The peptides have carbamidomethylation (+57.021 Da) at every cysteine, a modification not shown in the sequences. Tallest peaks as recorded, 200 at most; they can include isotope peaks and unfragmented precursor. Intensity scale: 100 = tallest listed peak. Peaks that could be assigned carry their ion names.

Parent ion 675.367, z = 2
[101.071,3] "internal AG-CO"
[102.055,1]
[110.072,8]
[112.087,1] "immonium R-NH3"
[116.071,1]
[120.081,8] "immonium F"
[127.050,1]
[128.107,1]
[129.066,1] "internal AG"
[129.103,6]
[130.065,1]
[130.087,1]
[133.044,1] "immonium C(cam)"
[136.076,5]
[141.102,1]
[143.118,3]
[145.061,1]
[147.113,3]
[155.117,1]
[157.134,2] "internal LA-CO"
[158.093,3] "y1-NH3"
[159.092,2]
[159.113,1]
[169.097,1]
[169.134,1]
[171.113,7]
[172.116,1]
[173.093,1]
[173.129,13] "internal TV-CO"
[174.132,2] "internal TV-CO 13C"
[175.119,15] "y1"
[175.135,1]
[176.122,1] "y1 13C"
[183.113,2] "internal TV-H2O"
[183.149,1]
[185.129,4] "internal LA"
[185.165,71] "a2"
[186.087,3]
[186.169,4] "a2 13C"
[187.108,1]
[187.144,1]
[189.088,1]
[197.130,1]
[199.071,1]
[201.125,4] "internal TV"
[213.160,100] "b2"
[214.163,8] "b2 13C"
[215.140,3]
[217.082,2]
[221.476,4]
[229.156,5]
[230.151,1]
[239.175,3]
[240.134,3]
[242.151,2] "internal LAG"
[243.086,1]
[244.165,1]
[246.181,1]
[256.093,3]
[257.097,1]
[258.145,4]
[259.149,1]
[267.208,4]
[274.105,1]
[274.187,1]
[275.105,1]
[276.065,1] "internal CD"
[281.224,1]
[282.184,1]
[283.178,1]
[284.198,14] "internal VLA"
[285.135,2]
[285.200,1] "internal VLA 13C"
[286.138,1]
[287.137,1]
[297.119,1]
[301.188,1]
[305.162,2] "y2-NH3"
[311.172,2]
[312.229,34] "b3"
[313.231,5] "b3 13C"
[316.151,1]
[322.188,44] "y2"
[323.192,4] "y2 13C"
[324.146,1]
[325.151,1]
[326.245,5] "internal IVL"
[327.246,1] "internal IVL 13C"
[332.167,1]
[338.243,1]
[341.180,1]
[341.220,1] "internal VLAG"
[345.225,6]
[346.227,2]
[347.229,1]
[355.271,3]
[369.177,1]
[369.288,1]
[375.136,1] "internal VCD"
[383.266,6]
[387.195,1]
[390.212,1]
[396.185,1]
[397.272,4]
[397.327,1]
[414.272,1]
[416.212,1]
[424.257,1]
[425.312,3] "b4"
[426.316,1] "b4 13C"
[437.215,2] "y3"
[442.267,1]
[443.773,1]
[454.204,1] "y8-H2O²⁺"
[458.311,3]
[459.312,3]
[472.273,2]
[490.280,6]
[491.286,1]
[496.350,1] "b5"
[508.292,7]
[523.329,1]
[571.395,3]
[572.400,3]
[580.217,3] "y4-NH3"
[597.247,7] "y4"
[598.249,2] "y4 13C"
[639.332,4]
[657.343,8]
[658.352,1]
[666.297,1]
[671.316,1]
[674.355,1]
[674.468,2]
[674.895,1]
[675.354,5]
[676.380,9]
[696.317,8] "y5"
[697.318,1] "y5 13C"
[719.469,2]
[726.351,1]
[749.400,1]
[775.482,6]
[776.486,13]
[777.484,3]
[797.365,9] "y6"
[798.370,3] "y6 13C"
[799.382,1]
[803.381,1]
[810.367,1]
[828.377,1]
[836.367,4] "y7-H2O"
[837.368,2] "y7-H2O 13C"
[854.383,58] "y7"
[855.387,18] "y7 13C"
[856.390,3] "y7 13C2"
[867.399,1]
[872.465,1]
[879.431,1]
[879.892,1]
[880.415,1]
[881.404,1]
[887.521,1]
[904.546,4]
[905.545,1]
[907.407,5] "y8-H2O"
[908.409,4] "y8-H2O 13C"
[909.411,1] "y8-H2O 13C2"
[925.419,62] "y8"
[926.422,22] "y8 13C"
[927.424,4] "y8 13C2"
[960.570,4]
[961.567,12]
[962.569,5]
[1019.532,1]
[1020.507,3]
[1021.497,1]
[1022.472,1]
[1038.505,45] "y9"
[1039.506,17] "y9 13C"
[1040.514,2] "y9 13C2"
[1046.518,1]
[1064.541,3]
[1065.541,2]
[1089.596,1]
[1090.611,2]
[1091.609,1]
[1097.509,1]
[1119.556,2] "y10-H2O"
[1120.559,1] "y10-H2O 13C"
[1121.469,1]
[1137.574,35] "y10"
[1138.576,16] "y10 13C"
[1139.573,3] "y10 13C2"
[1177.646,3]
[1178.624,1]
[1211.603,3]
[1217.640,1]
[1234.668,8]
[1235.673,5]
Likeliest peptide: VIVLAGTVCDFR
How sure: very high
Close rivals: none
Formula: C60H100N16O17S | Calculated mass: 1348.7173 Da | Explained intensity: 70% | Backbone bonds with an ion: 10 of 11 | Protein: 2-hydroxyacyl-CoA lyase 2 (ILVBL, A1L0T0) | Residues the ladder does not order: V1-I2
Probably mixed in: IGSEGQGFLIAVR [z=2] - b2 171.113, b3 258.145, y2 274.187, y3 345.225, y4 458.311, y5 571.395, y7 775.482, y9 960.570

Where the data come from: The sample was sourced from Homo sapiens. Sample conditions: material: liver tissue; method: LC-MS/MS, Q Exactive HF. Fragmentation = HCD.